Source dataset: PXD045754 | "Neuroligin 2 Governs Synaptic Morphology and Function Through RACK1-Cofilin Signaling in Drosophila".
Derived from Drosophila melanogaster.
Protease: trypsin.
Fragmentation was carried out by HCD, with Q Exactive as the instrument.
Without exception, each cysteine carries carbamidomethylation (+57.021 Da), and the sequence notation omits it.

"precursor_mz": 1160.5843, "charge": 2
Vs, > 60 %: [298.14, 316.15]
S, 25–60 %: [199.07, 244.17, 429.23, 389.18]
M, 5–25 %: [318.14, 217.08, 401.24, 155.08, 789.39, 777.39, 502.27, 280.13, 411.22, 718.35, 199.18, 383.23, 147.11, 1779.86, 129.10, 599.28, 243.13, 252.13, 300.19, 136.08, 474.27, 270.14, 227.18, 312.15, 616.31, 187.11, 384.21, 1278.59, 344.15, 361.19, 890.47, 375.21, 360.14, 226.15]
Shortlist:
- ESVLIPGYALNCTIASQQMPK | probable, 90%
Calculated monoisotopic mass: 2319.1603 Da | Precursor mass error: -2.7 ppm | Matched intensity: 78% | Bond coverage: 8 of 20 | Order taken from the database: E1-S2, I5-I14, S16-Q18
Identified fragments: y1-H2O (129.10), imm(Y) (136.08), y1 (147.11), int. PG (155.08), int. SV (187.11), b2-H2O (199.07), int. LI-CO (199.18), b2 (217.08), y2-H2O (226.15), int. LI (227.18), y2 (244.17), b3-H2O (298.14), int. SVL (300.19), b3 (316.15), int. PGY (318.14), int. SQQ (344.15), y3 (375.21), int. PGYA (389.18), a4 (401.24), b4-H2O (411.22), b4 (429.23), int. PGYAL (502.27), int. PGYALN (616.31), y6 (718.35), y7 (789.39)